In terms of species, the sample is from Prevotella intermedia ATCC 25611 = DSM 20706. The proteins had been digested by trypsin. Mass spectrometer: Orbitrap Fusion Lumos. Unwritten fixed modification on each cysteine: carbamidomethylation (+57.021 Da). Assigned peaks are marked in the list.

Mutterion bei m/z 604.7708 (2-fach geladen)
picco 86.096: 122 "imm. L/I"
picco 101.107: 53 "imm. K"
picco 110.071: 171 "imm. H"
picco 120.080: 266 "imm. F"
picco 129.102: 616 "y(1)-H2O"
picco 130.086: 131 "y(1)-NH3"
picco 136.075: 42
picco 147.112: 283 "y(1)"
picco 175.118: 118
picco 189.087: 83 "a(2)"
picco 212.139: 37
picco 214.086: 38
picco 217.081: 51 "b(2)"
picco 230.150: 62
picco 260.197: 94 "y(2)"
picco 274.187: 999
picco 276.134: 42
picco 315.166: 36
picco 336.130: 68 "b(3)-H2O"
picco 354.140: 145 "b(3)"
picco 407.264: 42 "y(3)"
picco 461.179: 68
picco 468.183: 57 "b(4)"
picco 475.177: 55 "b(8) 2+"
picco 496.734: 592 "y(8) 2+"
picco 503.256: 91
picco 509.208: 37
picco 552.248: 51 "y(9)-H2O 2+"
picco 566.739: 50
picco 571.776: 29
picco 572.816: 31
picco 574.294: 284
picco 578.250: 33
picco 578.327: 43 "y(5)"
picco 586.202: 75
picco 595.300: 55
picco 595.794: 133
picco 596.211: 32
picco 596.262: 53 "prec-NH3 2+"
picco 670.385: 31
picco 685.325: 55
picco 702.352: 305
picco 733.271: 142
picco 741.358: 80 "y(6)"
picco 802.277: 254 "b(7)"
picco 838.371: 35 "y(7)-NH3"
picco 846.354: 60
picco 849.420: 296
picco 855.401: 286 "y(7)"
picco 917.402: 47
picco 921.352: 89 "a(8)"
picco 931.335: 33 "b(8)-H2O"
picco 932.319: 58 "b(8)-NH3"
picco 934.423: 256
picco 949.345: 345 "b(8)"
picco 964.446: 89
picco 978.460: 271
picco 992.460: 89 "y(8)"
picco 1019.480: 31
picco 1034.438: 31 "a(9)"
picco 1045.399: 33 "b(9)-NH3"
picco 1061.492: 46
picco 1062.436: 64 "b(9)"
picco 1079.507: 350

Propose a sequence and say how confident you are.
SEHNM[Dioxidation]GNFIK
Confidence: 90%